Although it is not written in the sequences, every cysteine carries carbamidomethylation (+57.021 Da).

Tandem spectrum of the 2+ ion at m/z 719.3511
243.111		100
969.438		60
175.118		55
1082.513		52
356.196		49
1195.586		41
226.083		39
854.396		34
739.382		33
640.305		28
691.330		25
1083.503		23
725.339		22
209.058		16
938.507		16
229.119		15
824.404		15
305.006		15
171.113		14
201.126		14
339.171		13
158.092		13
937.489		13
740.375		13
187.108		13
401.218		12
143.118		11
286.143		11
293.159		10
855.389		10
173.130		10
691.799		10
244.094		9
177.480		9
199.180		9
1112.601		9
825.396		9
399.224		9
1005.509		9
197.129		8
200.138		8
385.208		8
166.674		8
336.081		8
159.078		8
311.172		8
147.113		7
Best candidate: NQLLDDVSGGYTR, probability 99%
Modified residues: none; Monoisotopic mass: 1436.6896 Da; Mass error: -1.3 ppm; Cleavages seen: 7 of 12; From protein: Aconitate hydratase A (acn, O53166); Protein's organism: Mycobacterium tuberculosis; Neutral mass: 1436.688 Da; Order taken from the database: N1-Q2, S8-T12
Identified fragments: 158.092 y1-NH3, 175.118 y1, 187.108 internal-VS, 226.083 b2-NH3, 229.119 internal-LD, 243.111 b2, 339.171 b3-NH3, 356.196 b3, 640.305 y6, 739.382 y7, 854.396 y8, 969.438 y9, 1082.513 y10, 1195.586 y11

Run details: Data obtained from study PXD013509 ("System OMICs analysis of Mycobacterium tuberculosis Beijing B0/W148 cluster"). Source organism: Mycobacterium tuberculosis. Proteogenomic and multi-omics characterisation of Mycobacterium tuberculosis strain RUS_B0, a representative of the Beijing B0/W148 cluster, compared with reference strain H37Rv. Label-free proteomics of cultured cells was combined with genome and RNA-seq data to find expression differences, correct gene start sites and identify new genes; the H37Rv proteome came from a separate dataset. Conditions of this sample: material: cells; medium: Middlebrook 7H9 with OADC; extract: whole-cell lysate, in-gel trypsin digest. Peptides were produced with trypsin as the protease. Mass spectrometer used: Q Exactive.